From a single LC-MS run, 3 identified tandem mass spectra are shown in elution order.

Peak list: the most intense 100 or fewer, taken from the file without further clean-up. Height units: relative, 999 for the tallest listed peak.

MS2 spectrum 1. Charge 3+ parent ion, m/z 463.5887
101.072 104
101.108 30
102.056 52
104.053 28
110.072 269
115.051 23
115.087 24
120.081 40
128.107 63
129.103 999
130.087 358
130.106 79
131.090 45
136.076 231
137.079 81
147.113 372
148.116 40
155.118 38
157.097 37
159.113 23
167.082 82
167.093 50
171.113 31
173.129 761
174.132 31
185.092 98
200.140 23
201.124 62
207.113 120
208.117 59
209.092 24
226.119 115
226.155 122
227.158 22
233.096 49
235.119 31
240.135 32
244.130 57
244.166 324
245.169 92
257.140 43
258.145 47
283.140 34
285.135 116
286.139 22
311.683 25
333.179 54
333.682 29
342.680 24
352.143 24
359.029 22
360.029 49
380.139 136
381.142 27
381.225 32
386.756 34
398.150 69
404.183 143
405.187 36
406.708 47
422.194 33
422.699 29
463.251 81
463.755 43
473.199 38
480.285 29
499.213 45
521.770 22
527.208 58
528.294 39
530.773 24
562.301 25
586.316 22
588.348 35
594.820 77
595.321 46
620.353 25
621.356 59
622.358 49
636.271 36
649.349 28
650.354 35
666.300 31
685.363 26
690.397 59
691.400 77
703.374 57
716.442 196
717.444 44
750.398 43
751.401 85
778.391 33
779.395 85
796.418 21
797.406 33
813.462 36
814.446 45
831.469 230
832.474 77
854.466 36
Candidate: TVGGDKN(+0.98)GGTRVVK
Chance of being right: 99%
Molecular formula: C57H101N19O21
Assigned peaks:
147.113,y_1+
173.129,y_3++
716.442,y_7+
831.469,y_8+
480.285,y_9++
594.820,y_12++
201.124,b_2+
258.145,b_3+
129.103,y_1-H2O+
130.087,y_1-NH3+
813.462,y_8-H2O+
814.446,y_8-NH3+
240.135,b_3-H2O+
101.108,immonium K
130.106,y_1-H2O+ M+1
131.090,y_1-NH3+ M+1
148.116,y_1+ M+1
595.321,y_12++ M+1
717.444,y_7+ M+1
832.474,y_8+ M+1

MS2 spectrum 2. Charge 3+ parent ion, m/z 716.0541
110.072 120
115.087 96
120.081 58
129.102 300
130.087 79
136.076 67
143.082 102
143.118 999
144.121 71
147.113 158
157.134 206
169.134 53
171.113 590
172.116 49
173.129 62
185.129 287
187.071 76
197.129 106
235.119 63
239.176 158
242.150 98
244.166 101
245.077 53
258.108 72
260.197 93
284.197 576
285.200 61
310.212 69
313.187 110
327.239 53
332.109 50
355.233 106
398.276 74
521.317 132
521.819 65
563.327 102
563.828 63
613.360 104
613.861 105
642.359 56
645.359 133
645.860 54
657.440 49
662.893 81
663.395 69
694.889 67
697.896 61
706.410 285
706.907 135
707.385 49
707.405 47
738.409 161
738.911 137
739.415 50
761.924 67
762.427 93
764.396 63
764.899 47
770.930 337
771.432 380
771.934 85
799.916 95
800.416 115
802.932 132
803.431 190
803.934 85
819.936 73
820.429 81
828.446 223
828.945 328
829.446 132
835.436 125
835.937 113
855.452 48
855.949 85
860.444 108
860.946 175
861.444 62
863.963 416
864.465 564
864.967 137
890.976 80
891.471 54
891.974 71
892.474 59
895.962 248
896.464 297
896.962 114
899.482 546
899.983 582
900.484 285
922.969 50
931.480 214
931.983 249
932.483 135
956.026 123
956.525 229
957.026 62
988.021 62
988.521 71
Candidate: GILAADESVGTM(+15.99)GNRLQRIK at M+1
Chance of being right: 99%
Molecular formula: C89H157N29O30S
Assigned peaks:
147.113,y_1+
260.197,y_2+
657.440,y_5+
645.359,y_11++
694.889,y_12++
738.409,y_13++
802.932,y_14++
860.444,y_15++
895.962,y_16++
931.480,y_17++
988.021,y_18++
171.113,b_2+
284.197,b_3+
355.233,b_4+
129.102,y_1-H2O+
130.087,y_1-NH3+
613.360,y_11-CH4SO++
662.893,y_12-CH4SO++
706.410,y_13-CH4SO++
770.930,y_14-CH4SO++
828.446,y_15-CH4SO++
863.963,y_16-CH4SO++
899.482,y_17-CH4SO++
922.969,y_17-NH3++
956.026,y_18-CH4SO++
143.118,a_2+
327.239,a_4+
258.108,internal-AAD
332.109,internal-DES
144.121,a_2+ M+1
172.116,b_2+ M+1
285.200,b_3+ M+1
613.861,y_11-CH4SO++ M+1
645.860,y_11++ M+1
663.395,y_12-CH4SO++ M+1
706.907,y_13-CH4SO++ M+1
707.405,y_13-CH4SO++ M+2
738.911,y_13++ M+1
739.415,y_13++ M+2
771.432,y_14-CH4SO++ M+1
771.934,y_14-CH4SO++ M+2
803.431,y_14++ M+1
803.934,y_14++ M+2
828.945,y_15-CH4SO++ M+1
829.446,y_15-CH4SO++ M+2
860.946,y_15++ M+1
861.444,y_15++ M+2
864.465,y_16-CH4SO++ M+1
864.967,y_16-CH4SO++ M+2
896.464,y_16++ M+1
896.962,y_16++ M+2
899.983,y_17-CH4SO++ M+1
900.484,y_17-CH4SO++ M+2
931.983,y_17++ M+1
932.483,y_17++ M+2
956.525,y_18-CH4SO++ M+1
957.026,y_18-CH4SO++ M+2
988.521,y_18++ M+1

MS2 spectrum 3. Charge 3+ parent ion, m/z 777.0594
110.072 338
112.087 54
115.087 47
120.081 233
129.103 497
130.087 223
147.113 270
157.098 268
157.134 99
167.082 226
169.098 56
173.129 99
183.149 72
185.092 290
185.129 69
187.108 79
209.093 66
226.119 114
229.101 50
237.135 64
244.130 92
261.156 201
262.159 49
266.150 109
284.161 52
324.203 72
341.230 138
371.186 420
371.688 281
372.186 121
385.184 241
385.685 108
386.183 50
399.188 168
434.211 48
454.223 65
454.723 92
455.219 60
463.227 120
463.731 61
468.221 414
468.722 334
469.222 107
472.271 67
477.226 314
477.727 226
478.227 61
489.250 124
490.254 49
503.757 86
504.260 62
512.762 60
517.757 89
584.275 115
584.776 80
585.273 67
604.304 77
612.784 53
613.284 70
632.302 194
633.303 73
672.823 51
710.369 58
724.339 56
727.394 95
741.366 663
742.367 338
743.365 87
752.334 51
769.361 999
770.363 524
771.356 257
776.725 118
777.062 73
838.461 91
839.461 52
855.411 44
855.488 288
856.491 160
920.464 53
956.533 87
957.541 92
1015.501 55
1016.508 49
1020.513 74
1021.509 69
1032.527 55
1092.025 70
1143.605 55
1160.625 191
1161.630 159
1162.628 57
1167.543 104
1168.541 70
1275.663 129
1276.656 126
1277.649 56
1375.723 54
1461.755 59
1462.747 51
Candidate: ALRMC(+57.02)HPSVDGFTPRLPMNK at M+2
Chance of being right: 99%
Molecular formula: C100H163N31O27S3
Assigned peaks:
147.113,y_1+
261.156,y_2+
489.250,y_4+
855.488,y_7+
956.533,y_8+
1160.625,y_10+
1275.663,y_11+
1461.755,y_13+
185.129,b_2+
341.230,b_3+
472.271,b_4+
632.302,b_5+
769.361,b_6+
385.184,b_6++
477.226,b_8++
1167.543,b_10+
584.275,b_10++
612.784,b_11++
129.103,y_1-H2O+
130.087,y_1-NH3+
244.130,y_2-NH3+
838.461,y_7-NH3+
1143.605,y_10-NH3+
324.203,b_3-NH3+
752.334,b_6-NH3+
468.221,b_8-H2O++
517.757,b_9-H2O++
157.134,a_2+
604.304,a_5+
741.366,a_6+
157.098,internal-PS-CO
167.082,internal-PS-H2O
169.098,internal-SV-H2O
185.092,internal-PS
187.108,internal-SV
229.101,internal-PM
266.150,internal-PSV-H2O
284.161,internal-PSV
399.188,internal-PSVD
110.072,immonium H
112.087,immonium R-NH3
120.081,immonium F
262.159,y_2+ M+1
385.685,b_6++ M+1
468.722,b_8-H2O++ M+1
469.222,b_8-H2O++ M+2
477.727,b_8++ M+1
478.227,b_8++ M+2
490.254,y_4+ M+1
584.776,b_10++ M+1
585.273,b_10++ M+2
613.284,b_11++ M+1
633.303,b_5+ M+1
742.367,a_6+ M+1
743.365,a_6+ M+2
770.363,b_6+ M+1
839.461,y_7-NH3+ M+1
856.491,y_7+ M+1
957.541,y_8+ M+1
1161.630,y_10+ M+1
1162.628,y_10+ M+2
1168.541,b_10+ M+1
1276.656,y_11+ M+1
1277.649,y_11+ M+2
1462.747,y_13+ M+1

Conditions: The sample derives from Mus musculus. The study measures protein turnover and expression of intestinal epithelial cell proteins in mice by in vivo stable isotope labelling over time. Five intestinal segments are compared, and germ-free mice are compared with conventionally raised mice. Epithelial cells were lysed in boiling SDS buffer, digested with LysC by FASP and fractionated by SAX into pH fractions. Mucus samples were prepared by FASP with guanidinium chloride. Analysis was by nanoLC-MS/MS on a Q Exactive. Method used for fragmentation: HCD.